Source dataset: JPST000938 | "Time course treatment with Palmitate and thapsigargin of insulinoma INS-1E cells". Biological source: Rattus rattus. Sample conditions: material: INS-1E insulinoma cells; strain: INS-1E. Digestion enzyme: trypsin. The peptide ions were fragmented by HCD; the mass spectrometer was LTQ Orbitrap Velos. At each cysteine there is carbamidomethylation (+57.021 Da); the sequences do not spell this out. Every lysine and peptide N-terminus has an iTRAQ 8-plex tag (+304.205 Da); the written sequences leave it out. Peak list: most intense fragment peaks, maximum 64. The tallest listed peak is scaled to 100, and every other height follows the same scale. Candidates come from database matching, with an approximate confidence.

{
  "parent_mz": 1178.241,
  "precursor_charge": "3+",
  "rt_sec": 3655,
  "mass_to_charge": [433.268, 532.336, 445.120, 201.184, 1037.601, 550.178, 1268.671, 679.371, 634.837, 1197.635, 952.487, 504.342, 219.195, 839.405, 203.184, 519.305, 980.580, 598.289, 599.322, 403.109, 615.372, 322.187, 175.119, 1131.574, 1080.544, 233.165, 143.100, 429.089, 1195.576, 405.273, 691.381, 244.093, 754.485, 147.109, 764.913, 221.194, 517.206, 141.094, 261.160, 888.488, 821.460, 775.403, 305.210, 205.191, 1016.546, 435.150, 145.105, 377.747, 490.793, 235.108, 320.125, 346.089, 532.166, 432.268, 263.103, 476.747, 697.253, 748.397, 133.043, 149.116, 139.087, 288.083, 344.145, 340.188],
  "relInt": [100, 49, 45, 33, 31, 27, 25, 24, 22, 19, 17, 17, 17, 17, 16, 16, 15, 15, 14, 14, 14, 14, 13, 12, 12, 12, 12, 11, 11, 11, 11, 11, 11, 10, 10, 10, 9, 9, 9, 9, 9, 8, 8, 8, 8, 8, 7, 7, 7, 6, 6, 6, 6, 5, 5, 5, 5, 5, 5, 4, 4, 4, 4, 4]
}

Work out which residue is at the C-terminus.
Arginine (R).

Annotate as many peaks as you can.
y1 = 175.119, y2 = 322.187, y3 = 754.485, y3++ = 377.747, y5 = 980.580, y5++ = 490.793, y6 = 1037.601, y6++ = 519.305, y7 = 1197.635, y7++ = 599.322, y8 = 1268.671, y8++ = 634.837, y9++ = 691.381, y10++ = 764.913, y11++ = 821.460, b1 = 433.268, b2 = 532.336, b3 = 679.371, b4 = 839.405, b5 = 952.487, b6 = 1080.544, b7 = 1195.576, b3-CH4SO = 615.372, b4-CH4SO = 775.403, b5-CH4SO = 888.488, b6-CH4SO = 1016.546, b7-CH4SO = 1131.574, a1 = 405.273, a2 = 504.342, int(IF-CO) = 233.165, int(DF-CO) = 235.108, int(QD) = 244.093, int(IF) = 261.160, int(DF) = 263.103, int(GDD) = 288.083, int(FGD) = 320.125, int(DDI) = 344.145, int(DDD) = 346.089, int(GDDD) = 403.109, int(FGDD) = 435.150, int(CLQD) = 517.206, imm C(cam) = 133.043, whole tag = 305.210

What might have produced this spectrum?
1) QVM[+15.9949]CLQDFFGDDDIFIACGPEKFR, 99%